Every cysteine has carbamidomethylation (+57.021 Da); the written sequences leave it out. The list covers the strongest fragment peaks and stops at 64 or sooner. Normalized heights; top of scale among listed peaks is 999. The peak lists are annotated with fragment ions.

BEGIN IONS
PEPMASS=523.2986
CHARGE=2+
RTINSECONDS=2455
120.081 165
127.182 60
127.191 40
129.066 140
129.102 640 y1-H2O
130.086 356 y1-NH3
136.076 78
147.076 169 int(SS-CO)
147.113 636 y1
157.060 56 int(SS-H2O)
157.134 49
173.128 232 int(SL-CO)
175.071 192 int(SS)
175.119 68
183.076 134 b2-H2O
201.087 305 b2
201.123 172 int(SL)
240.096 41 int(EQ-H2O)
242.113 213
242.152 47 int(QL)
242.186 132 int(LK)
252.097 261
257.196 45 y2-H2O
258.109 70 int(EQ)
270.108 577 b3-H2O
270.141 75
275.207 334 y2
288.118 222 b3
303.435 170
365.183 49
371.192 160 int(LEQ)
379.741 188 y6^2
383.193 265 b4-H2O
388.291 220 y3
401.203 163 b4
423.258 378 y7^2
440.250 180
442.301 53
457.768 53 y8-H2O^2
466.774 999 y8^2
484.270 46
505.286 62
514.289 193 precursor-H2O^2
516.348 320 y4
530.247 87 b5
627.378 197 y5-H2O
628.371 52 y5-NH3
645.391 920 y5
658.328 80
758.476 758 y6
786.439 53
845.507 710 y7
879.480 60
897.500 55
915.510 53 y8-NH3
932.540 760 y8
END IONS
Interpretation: [Acetyl]-ASSLEQLKK - 0.99
Modifications: acetylation on the N-terminus
Chemical formula: C45H80N12O16
Error: +1.1 ppm
Stretches of unproven order: none

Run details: The digesting enzyme was trypsin. Fragmentation = HCD.